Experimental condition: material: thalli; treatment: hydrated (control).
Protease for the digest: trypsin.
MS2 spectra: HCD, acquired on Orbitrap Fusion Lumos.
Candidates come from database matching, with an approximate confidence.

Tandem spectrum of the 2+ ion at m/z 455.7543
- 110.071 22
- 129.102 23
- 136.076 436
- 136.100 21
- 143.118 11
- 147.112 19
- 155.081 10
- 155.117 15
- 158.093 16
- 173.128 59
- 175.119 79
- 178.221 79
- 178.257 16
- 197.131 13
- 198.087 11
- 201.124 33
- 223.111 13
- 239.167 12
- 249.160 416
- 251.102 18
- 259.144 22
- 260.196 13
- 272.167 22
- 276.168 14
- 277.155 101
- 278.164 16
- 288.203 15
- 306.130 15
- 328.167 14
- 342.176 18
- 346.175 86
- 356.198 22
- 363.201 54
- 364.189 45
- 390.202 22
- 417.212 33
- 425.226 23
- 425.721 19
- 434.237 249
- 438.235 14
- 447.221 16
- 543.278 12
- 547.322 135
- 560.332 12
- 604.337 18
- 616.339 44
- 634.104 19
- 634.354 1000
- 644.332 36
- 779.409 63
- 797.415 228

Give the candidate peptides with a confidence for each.
LYSIASTR, probability 0.99

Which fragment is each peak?
175.119: y1, 276.168: y2, 363.201: y3, 434.237: y4, 547.322: y5, 634.354: y6, 797.415: y7, 277.155: b2, 364.189: b3, 158.093: y1-NH3, 417.212: y4-NH3, 616.339: y6-H2O, 779.409: y7-H2O, 390.202: y7-H2O^2, 259.144: b2-H2O, 346.175: b3-H2O, 249.160: a2, 173.128: int(SI-CO), 201.124: int(SI), 223.111: int(YS-CO), 251.102: int(YS), 136.076: Imm-Y

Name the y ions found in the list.
y1, y2, y3, y4, y5, y6 and y7.

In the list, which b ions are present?
b2 and b3.

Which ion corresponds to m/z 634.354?
The peak at m/z 634.354 comes from y6, that is, the last 6 residues (SIASTR), charge 1+.

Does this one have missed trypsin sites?
None present.